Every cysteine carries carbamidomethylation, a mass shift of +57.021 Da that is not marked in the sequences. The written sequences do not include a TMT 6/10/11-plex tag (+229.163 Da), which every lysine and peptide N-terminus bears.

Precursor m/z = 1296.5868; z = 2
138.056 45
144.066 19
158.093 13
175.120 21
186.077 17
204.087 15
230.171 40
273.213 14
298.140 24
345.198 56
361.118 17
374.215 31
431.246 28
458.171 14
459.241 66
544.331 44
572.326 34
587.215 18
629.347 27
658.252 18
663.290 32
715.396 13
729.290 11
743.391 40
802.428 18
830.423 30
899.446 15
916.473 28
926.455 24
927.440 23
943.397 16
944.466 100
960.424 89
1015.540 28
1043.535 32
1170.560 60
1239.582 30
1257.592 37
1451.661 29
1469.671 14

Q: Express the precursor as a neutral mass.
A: It comes to 2591.159 Da, via (m/z − 1.00728) × 2.

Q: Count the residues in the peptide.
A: 22 residues.

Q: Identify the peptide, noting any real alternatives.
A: {"DNLGNSNVPDS(+79.97)PIPAECEAAGR": "99%"}

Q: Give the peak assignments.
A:
175.120  y1
374.215  y4
663.290  y6
960.424  y9
1170.560  y11
345.198  b1
459.241  b2
572.326  b3
629.347  b4
743.391  b5
830.423  b6
944.466  b7
1043.535  b8
158.093  y1-NH3
943.397  y9-NH3
1239.582  y12-H3PO4
1451.661  y14-H3PO4
926.455  b7-H2O
927.440  b7-NH3
431.246  a2
544.331  a3
715.396  a5
802.428  a6
916.473  a7
1015.540  a8
298.140  internal PAE
361.118  internal AEC
458.171  internal PAEC
587.215  internal PAECE
658.252  internal PAECEA
230.171  tag ion